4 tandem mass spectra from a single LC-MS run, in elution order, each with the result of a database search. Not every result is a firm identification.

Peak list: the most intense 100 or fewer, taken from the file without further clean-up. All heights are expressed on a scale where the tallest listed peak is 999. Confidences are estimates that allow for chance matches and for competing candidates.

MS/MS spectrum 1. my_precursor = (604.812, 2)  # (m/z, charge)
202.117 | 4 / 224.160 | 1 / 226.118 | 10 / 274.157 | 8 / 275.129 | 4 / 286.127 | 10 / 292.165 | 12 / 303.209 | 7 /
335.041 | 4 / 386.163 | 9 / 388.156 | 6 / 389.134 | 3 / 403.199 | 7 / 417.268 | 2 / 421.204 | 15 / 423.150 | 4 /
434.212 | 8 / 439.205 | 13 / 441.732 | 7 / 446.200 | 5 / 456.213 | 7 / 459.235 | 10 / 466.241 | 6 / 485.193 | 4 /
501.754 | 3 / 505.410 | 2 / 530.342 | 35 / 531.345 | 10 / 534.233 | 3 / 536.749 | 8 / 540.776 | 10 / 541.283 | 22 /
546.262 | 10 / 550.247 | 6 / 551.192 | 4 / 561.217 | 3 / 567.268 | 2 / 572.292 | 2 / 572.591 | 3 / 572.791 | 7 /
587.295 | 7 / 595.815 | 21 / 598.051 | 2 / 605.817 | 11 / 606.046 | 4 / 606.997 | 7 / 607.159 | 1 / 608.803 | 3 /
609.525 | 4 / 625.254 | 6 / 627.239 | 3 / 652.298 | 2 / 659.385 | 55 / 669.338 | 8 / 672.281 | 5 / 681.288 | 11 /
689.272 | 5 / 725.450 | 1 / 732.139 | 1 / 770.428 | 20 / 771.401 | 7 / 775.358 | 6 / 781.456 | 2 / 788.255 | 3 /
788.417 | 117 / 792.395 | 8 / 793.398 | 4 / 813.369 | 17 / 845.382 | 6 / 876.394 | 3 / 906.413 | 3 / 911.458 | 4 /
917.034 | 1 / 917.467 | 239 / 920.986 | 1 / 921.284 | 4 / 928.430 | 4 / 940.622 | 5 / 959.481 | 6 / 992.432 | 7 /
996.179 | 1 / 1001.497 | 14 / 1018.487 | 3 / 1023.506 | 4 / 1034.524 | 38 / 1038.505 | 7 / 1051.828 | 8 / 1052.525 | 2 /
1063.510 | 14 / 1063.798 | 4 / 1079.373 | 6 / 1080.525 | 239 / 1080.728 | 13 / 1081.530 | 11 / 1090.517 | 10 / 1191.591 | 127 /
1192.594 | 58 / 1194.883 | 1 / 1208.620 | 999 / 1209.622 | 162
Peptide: not identified
Observed mass: 1207.609 Da

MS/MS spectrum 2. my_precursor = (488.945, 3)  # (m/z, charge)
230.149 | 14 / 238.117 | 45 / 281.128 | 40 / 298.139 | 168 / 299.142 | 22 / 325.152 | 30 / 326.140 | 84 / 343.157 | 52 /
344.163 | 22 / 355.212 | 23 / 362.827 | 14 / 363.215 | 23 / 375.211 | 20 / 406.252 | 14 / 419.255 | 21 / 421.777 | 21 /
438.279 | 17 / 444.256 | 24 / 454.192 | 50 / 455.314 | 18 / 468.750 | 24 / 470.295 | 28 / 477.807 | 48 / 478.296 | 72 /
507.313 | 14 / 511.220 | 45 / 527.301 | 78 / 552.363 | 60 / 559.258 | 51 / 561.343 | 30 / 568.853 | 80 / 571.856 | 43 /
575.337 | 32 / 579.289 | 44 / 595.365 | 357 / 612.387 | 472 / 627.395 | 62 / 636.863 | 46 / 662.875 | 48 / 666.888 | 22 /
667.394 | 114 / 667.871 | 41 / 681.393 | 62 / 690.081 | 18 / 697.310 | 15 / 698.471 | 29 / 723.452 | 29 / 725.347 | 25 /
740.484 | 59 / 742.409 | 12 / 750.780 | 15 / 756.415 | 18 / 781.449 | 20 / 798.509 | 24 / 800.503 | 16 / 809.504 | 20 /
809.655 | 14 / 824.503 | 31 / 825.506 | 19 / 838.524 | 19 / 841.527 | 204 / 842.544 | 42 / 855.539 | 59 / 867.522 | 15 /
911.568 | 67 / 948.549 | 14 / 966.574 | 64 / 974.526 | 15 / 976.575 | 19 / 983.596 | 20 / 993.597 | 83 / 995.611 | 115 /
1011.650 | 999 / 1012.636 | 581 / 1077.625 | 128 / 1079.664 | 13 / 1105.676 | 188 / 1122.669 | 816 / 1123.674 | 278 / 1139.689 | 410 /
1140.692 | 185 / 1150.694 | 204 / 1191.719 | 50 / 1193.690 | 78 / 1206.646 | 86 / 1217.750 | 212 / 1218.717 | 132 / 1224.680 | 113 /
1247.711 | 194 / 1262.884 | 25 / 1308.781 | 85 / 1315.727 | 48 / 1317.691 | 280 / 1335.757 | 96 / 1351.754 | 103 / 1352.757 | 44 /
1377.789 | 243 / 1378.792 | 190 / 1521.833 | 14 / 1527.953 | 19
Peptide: DN(-nh3)IQGITKPAIRR 65% / DNIQ(-nh3)GITKPAIRR 10% / another sequence or form 25%
Observed mass: 1463.813 Da
Annotated peaks (first sequence):
m/z 1011.65: y9
m/z 1122.67: y10-NH3
m/z 612.39: y5
m/z 1139.69: y10
m/z 595.37: y5-NH3
m/z 1123.67: y10-NH3 isotope
m/z 841.53: y7
m/z 1140.69: y10 isotope
m/z 298.14: a3
m/z 326.14: b3
m/z 740.48: y6
m/z 454.19: b4
m/z 477.81: y8++
m/z 636.86: b12-H2O++
m/z 511.22: b5
m/z 824.50: y7-NH3
m/z 561.34: y10-H2O++
m/z 723.45: y6-NH3
m/z 725.35: b7
m/z 666.89: y12-NH3++
m/z 299.14: a3 isotope
m/z 825.51: y7-NH3 isotope
m/z 438.28: int PAIR
m/z 230.15: int TK

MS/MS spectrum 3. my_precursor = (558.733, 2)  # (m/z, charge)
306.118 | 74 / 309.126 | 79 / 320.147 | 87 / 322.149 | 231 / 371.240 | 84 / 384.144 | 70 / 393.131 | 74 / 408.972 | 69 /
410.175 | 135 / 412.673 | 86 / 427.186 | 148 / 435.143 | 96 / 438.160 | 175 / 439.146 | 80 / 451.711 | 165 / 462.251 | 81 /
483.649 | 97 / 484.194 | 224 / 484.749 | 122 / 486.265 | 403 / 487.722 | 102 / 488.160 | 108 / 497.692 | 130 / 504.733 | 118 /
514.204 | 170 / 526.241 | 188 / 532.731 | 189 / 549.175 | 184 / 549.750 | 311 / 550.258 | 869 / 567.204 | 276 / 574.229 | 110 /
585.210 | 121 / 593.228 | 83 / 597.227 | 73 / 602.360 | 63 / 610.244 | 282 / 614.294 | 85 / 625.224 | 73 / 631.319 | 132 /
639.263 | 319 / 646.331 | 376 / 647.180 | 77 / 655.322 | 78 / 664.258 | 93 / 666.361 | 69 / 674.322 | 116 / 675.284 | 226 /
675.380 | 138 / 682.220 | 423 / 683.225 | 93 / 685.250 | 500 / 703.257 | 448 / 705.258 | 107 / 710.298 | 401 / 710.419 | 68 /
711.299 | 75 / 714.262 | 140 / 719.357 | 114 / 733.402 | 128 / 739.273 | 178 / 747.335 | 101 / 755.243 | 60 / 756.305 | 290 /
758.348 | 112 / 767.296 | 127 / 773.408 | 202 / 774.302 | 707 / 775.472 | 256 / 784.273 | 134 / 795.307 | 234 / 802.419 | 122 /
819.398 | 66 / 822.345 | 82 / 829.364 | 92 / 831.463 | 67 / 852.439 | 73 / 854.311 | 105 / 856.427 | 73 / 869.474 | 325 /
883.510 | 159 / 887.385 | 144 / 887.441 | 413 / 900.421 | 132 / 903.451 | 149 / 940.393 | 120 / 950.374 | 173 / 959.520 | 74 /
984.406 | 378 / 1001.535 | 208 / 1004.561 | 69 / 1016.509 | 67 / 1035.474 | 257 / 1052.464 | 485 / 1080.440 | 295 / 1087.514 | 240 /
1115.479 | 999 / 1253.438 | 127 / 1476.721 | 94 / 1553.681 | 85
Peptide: DNLAEDIM(ox)R and an aluminium ion in place of three protons (+23.958 Da), position not fixed by the fragments 90%
Observed mass: 1115.451 Da
Annotated peaks:
m/z 550.26: y4
m/z 774.30: y6
m/z 685.25: y5-H2O
m/z 703.26: y5
m/z 682.22: b6
m/z 486.27: y4-CH4SO
m/z 710.30: y6-CH4SO
m/z 984.41: y8-NH3
m/z 639.26: y5-CH4SO
m/z 756.31: y6-H2O
m/z 567.20: b5
m/z 795.31: b7
m/z 322.15: y2
m/z 549.18: b5-H2O
m/z 887.39: y7
m/z 683.23: b6 isotope
m/z 371.24: y3-CH4SO
m/z 711.30: y6-CH4SO isotope

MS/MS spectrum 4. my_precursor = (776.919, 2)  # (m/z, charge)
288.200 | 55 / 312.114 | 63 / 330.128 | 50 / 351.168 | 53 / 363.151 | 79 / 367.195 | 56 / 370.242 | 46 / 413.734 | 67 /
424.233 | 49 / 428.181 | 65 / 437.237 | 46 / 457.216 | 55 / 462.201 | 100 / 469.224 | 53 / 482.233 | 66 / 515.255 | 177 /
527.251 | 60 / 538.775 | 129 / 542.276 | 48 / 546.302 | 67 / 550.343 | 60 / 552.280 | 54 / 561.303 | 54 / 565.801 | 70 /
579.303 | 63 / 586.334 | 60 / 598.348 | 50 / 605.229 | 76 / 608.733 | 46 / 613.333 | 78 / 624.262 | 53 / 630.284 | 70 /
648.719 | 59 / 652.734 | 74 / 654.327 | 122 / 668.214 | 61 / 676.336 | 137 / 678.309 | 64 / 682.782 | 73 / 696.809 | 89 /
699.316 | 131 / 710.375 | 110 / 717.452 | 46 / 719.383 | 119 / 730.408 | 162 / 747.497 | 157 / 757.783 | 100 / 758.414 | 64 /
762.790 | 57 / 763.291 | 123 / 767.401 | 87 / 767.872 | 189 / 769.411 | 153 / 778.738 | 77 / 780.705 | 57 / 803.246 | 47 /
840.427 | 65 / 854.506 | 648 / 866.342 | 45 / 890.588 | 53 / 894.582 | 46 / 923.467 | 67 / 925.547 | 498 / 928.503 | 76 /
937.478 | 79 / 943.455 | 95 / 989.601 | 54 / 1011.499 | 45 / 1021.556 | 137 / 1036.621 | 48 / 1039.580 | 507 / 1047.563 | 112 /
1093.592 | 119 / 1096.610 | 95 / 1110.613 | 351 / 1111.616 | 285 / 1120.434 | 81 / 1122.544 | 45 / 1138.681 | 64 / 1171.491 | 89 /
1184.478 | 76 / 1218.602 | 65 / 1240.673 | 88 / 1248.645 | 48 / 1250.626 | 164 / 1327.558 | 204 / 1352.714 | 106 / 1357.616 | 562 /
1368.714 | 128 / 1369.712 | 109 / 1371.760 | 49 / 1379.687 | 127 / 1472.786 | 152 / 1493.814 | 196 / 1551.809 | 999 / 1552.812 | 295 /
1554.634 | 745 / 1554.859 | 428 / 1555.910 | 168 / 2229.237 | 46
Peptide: ALEEANADLE(-h2o)VKIR 25% / ALEEANAD(-h2o)LEVKIR 10% / another sequence or form 65%
Observed mass: 1551.823 Da
Annotated peaks (first sequence):
m/z 854.51: y7
m/z 1039.58: y9
m/z 925.55: y8
m/z 1110.61: y10
m/z 1111.62: y10 isotope
m/z 676.34: y12-NH3++
m/z 1021.56: y9-H2O
m/z 699.32: b7
m/z 1368.71: y12
m/z 1093.59: y10-NH3
m/z 1369.71: y12 isotope
m/z 288.20: y2

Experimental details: Derived from Homo sapiens. The study examines protein persulfidation and total proteome changes in esophageal epithelium across healthy squamous, reflux-exposed (GERD) and metaplastic (Barrett's esophagus) tissue from patients. Experimental models altering hydrogen sulfide levels are also used. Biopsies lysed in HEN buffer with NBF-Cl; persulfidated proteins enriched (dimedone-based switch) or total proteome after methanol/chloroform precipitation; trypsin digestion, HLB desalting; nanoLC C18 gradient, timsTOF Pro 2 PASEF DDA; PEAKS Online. Sample details: material: esophageal biopsy. The digestion used trypsin. Instrument = timsTOF Pro 2.